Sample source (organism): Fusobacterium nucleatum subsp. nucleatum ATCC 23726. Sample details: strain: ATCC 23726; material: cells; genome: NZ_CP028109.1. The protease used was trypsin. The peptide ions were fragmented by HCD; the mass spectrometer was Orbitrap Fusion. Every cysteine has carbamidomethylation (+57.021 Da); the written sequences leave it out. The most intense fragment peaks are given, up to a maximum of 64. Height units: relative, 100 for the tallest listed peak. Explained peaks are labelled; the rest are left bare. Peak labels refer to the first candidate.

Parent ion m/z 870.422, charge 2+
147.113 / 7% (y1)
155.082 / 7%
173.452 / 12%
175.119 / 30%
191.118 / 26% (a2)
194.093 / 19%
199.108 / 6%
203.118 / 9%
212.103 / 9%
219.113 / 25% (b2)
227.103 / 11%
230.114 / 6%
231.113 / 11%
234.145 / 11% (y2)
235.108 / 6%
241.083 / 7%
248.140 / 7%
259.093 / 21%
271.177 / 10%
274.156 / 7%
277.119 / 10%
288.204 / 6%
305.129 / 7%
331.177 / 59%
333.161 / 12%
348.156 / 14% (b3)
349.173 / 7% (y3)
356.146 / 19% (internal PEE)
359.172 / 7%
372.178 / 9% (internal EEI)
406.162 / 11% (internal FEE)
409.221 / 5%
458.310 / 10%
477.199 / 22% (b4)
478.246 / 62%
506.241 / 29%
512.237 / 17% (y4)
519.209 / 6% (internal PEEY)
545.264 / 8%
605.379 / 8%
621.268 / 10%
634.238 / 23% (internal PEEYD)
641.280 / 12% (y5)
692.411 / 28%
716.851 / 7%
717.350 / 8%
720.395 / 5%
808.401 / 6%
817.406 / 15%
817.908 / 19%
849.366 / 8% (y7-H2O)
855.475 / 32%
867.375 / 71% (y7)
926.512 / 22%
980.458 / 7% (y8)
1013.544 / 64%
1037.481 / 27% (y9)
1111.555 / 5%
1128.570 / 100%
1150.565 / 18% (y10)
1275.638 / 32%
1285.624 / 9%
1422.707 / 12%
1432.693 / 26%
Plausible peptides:
1. AFEEILGLPEEYDSK - firm, 99%
Modifications: none
Protein's organism: Fusobacterium nucleatum
Precursor neutral mass: 1738.829 Da